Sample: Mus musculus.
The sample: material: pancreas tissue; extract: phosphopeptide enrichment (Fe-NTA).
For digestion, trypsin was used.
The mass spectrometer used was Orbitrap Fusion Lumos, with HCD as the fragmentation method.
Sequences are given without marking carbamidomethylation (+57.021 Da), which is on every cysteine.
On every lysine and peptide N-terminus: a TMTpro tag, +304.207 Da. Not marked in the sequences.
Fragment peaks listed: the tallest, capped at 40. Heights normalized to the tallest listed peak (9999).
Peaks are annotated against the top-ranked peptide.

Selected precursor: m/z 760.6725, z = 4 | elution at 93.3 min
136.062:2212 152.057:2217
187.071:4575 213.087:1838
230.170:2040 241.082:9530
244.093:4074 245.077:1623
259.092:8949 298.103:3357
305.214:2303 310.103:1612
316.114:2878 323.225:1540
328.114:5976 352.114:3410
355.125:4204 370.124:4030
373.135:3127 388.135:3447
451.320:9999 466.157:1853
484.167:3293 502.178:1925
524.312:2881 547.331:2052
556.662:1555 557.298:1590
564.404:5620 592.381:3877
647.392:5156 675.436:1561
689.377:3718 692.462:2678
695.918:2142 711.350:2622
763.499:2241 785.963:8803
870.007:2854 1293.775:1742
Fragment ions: 451.320 [y1]; 564.404 [y2]; 692.462 [y3]; 763.499 [y4]; 1293.775 [b6]; 647.392 [b6++]; 695.918 [b7++]; 675.436 [y3-NH3]; 785.963 [b9-H3PO4++]; 870.007 [b11-H3PO4++]; 328.114 [PDD internal]; 305.214 [tag ion]
What it could be:
* KREEAAPPT(ph)PAPDDLAQLK (prob. 90%)
Modifications: phosphorylation on T9; Molecular formula: C113[13C]21H223N28[15N]6O42P; Share of listed intensity explained: 36%; Cleavages seen: 6 of 18; Protein: Protein LYRIC (Mtdh, Q80WJ7); Observed mass: 3038.661 Da; Residues whose order the peaks leave open: K1-A6, P8-L15